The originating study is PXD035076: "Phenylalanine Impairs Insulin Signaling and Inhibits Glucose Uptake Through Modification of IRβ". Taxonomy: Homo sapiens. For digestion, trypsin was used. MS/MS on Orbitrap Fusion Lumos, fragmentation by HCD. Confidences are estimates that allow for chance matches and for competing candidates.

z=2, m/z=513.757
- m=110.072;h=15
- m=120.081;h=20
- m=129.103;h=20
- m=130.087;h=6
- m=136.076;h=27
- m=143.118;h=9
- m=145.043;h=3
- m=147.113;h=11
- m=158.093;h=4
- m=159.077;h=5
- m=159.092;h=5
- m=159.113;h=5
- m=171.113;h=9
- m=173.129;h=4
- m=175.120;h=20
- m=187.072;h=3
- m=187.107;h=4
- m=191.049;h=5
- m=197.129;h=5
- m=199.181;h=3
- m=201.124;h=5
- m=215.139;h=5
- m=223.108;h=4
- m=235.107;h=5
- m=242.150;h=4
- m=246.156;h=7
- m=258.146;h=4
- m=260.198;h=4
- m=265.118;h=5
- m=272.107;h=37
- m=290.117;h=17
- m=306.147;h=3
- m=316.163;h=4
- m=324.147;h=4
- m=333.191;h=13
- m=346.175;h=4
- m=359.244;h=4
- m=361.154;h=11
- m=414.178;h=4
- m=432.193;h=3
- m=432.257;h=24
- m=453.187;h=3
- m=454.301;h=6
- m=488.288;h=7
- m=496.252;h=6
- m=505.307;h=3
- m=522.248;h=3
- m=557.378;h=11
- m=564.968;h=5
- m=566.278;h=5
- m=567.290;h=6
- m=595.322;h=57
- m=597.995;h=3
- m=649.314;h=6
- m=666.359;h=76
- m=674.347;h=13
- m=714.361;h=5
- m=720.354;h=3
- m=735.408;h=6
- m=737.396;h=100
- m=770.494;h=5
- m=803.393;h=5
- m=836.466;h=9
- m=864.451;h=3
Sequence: CSVAAYVSAR [very high, 99%]
Modified residues: none | Molecular formula: C43H71N13O14S | Calculated monoisotopic mass: 1025.4964 Da | Backbone bonds with an ion: 8 of 9 | Species: Homo sapiens | Precursor neutral mass: 1025.499 Da
Peak assignments:
- m=110.072;h=15 (unknown)
- m=120.081;h=20 (unknown)
- m=129.103;h=20 (unknown)
- m=130.087;h=6 (unknown)
- m=136.076;h=27 (Y immonium)
- m=143.118;h=9 (int VA-CO)
- m=145.043;h=3 (unknown)
- m=147.113;h=11 (unknown)
- m=158.093;h=4 (y1-NH3)
- m=159.077;h=5 (int SA)
- m=159.092;h=5 (unknown)
- m=159.113;h=5 (int SV-CO)
- m=171.113;h=9 (int VA)
- m=173.129;h=4 (unknown)
- m=175.120;h=20 (y1)
- m=187.072;h=3 (unknown)
- m=187.107;h=4 (int SV)
- m=191.049;h=5 (b2)
- m=197.129;h=5 (unknown)
- m=199.181;h=3 (unknown)
- m=201.124;h=5 (unknown)
- m=215.139;h=5 (unknown)
- m=223.108;h=4 (unknown)
- m=235.107;h=5 (int AY)
- m=242.150;h=4 (int VAA)
- m=246.156;h=7 (y2)
- m=258.146;h=4 (int SVA)
- m=260.198;h=4 (unknown)
- m=265.118;h=5 (unknown)
- m=272.107;h=37 (b3-H2O)
- m=290.117;h=17 (b3)
- m=306.147;h=3 (int AAY)
- m=316.163;h=4 (y3-NH3)
- m=324.147;h=4 (unknown)
- m=333.191;h=13 (y3)
- m=346.175;h=4 (unknown)
- m=359.244;h=4 (unknown)
- m=361.154;h=11 (b4)
- m=414.178;h=4 (b5-H2O)
- m=432.193;h=3 (b5)
- m=432.257;h=24 (y4)
- m=453.187;h=3 (unknown)
- m=454.301;h=6 (unknown)
- m=488.288;h=7 (unknown)
- m=496.252;h=6 (unknown)
- m=505.307;h=3 (unknown)
- m=522.248;h=3 (unknown)
- m=557.378;h=11 (unknown)
- m=564.968;h=5 (unknown)
- m=566.278;h=5 (unknown)
- m=567.290;h=6 (unknown)
- m=595.322;h=57 (y5)
- m=597.995;h=3 (unknown)
- m=649.314;h=6 (unknown)
- m=666.359;h=76 (y6)
- m=674.347;h=13 (unknown)
- m=714.361;h=5 (unknown)
- m=720.354;h=3 (unknown)
- m=735.408;h=6 (unknown)
- m=737.396;h=100 (y7)
- m=770.494;h=5 (unknown)
- m=803.393;h=5 (unknown)
- m=836.466;h=9 (y8)
- m=864.451;h=3 (unknown)